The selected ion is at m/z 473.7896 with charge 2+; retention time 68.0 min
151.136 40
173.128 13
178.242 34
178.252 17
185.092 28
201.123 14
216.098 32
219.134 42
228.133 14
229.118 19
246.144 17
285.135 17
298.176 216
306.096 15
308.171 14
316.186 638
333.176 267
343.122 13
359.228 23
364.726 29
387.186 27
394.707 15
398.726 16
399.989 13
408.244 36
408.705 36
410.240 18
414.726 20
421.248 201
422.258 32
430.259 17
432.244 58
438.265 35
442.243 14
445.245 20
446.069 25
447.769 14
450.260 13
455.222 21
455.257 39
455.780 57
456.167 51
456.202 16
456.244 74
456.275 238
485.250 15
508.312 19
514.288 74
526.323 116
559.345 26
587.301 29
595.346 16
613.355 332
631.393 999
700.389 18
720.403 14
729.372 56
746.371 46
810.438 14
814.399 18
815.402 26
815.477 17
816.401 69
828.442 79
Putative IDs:
1. LLGHPIPSI (likely)
Precursor neutral mass: 945.565 Da
Assignments: 185.092 (PS internal); 201.123 (y2-H2O); 219.134 (y2); 298.176 (y3-H2O); 308.171 (LGH internal); 316.186 (y3); 364.726 (b7++); 408.244 (b8++); 508.312 (y5-H2O); 526.323 (y5); 631.393 (b6); 720.403 (y7); 815.477 (b8)

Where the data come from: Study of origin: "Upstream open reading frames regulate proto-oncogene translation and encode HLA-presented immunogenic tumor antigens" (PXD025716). The sample comes from Homo sapiens. Experimental condition: material: CD34-enriched hematopoietic progenitor cells from mobilized blood; clinical group: benign (no hematological malignancy); extract: HLA class I peptides (W6/32 immunoaffinity); method: nano-LC-MS/MS, Orbitrap Fusion Lumos, CID, positive. No digest: the peptides were measured without adding a protease. The technique used to fragment the peptides was CID.